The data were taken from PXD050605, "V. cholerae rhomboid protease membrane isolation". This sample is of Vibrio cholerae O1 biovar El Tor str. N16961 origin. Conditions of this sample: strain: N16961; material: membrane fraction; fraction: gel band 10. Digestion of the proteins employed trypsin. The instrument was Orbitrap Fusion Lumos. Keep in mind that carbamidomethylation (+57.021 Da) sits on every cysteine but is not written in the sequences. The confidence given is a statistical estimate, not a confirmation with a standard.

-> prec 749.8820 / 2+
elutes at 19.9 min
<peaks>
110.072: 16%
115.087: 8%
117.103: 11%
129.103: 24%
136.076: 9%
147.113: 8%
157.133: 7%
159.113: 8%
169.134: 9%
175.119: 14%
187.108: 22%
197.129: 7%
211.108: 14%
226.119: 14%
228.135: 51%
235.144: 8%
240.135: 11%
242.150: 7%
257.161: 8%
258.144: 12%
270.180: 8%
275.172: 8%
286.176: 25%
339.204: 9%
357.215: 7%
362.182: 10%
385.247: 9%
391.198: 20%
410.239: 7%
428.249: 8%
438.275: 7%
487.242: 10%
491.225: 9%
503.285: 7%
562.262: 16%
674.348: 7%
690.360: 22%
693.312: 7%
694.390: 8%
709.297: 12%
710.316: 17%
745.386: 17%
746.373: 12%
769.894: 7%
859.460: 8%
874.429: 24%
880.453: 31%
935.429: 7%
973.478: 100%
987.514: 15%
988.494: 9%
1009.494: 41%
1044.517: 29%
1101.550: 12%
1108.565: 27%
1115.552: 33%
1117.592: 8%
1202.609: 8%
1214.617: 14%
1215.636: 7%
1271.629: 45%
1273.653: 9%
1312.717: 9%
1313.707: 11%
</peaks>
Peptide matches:
#1 VQYVEGEALATYR, 99%
PTMs: none
Calculated mass: 1497.7464 Da
Mass error: +2.1 ppm
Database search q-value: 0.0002
Order taken from the database: V1-Q2, G6-E7, A8-Y12
Annotation: y1 +R (175.12), y6 (694.39), y8 +GE (880.45), y9 +E (1009.49), y10 +V (1108.57), y11 +Y (1271.63), b2 +VQ (228.14), b3 +Y (391.20), b2-NH3 (211.11), int(LAT) (286.18), int(ALAT) (357.22), immonium Y (136.08)
Likely co-fragmented peptide: QIHEAMPQPVKELGADVEQK (3+), giving y1 (147.11), b2 (242.15), y2 (275.17), y4 (503.29), y7 (746.37), y9 (988.49), y12 (1312.72)